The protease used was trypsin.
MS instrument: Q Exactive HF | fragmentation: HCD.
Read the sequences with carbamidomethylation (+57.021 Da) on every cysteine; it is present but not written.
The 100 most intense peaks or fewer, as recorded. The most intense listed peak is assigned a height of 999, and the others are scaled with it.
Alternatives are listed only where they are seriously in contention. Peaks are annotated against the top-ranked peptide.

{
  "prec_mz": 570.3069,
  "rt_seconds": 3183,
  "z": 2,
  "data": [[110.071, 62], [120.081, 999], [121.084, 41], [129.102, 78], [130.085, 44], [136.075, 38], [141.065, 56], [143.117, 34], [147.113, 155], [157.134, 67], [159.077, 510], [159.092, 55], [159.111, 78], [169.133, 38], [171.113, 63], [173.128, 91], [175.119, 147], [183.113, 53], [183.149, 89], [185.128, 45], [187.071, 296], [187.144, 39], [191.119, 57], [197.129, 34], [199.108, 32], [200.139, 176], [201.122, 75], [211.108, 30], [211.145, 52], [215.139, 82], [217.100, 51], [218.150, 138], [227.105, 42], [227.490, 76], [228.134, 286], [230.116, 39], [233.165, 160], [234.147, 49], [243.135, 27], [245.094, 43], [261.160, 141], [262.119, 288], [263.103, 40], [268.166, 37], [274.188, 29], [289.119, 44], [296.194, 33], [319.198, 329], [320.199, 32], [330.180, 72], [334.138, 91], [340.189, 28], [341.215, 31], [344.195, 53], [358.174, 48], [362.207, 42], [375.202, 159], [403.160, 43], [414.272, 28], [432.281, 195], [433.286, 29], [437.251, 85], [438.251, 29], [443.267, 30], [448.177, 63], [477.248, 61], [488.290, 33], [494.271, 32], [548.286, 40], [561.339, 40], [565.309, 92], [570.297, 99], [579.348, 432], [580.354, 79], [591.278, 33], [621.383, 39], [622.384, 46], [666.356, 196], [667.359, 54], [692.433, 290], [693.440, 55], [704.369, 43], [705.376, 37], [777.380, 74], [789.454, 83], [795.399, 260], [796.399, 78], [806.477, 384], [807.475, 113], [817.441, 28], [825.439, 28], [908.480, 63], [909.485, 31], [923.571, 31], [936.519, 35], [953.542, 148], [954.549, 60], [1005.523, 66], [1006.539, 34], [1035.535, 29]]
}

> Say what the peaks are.
- 120.081: imm. F
- 121.084: imm. F isotope
- 129.102: y1-H2O
- 130.085: y1-NH3
- 147.113: y1
- 159.077: a2
- 187.071: b2
- 187.144: int. LT-CO
- 197.129: int. LT-H2O
- 200.139: y2-H2O
- 201.122: y2-NH3
- 215.139: int. LT
- 218.150: y2
- 228.134: int. NI
- 233.165: int. IF-CO
- 261.160: int. IF
- 262.119: int. FN
- 319.198: y3
- 320.199: y3 isotope
- 334.138: b3
- 344.195: int. FLT-H2O
- 362.207: int. FLT
- 375.202: int. FNI
- 414.272: y4-H2O
- 432.281: y4
- 433.286: y4 isotope
- 561.339: y5-H2O
- 579.348: y5
- 580.354: y5 isotope
- 692.433: y6
- 693.440: y6 isotope
- 789.454: y7-NH3
- 806.477: y7
- 807.475: y7 isotope
- 936.519: y8-NH3
- 953.542: y8
- 954.549: y8 isotope

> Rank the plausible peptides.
{"DAFNIFLTAK": 0.99}

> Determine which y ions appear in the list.
y1, y2, y3, y4, y5, y6, y7 and y8.